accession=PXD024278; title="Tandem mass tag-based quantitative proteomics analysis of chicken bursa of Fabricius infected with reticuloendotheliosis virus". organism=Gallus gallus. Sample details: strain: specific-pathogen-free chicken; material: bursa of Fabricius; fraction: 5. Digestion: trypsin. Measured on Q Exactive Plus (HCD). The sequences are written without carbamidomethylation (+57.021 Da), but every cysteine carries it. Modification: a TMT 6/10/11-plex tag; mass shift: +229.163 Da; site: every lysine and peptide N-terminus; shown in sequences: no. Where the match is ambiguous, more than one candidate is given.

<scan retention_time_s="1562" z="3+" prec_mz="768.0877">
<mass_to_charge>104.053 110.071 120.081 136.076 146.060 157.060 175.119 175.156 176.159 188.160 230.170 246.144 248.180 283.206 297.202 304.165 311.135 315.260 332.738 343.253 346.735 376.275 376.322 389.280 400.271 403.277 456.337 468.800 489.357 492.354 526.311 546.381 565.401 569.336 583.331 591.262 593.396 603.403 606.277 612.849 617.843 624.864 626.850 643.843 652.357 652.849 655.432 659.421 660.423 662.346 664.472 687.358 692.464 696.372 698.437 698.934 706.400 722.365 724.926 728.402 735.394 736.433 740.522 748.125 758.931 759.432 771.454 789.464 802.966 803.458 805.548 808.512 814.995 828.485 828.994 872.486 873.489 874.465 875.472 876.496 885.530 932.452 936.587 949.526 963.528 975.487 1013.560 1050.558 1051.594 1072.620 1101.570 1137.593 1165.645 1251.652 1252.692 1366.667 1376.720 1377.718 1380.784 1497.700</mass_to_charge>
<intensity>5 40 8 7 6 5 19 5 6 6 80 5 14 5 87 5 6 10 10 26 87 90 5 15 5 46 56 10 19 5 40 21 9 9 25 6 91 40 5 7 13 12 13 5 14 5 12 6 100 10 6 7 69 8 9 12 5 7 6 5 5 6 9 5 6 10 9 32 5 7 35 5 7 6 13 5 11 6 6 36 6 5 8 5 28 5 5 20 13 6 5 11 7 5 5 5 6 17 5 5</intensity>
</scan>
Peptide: LIHVIMDNSSSSEGGGLK
Posterior probability: 99%
Modifications: only the fixed ones; Formula: C93[13C]8H170N24[15N]2O32S; Monoisotopic mass: 2301.2404 Da; Intensity explained: 71%; Bond coverage: 17 of 17; Protein match: Lysine-specific demethylase (KDM3B, A0A8V0YN65); Protein positions: 275-292; Protein's organism: Gallus gallus; Neutral mass: 2301.241 Da; Residues whose order the peaks leave open: none
Fragment matches:
104.053 M immonium
110.071 H immonium
230.170 intact tag
297.202 b3++
315.260 a1
343.253 b1
346.735 b4++
376.275 y1
403.277 b5++
456.337 b2
468.800 b6++
489.357 y2
526.311 b7++
546.381 y3
565.401 a3
583.331 b8++
593.396 b3
603.403 y4
617.843 b9-H2O++
626.850 b9++
660.423 y5
664.472 a4
692.464 b4
771.454 y6-H2O
789.464 y6
805.548 b5
876.496 y7
936.587 b6
963.528 y8
1050.558 y9
1137.593 y10
1252.692 b9
1366.667 y12
1497.700 y13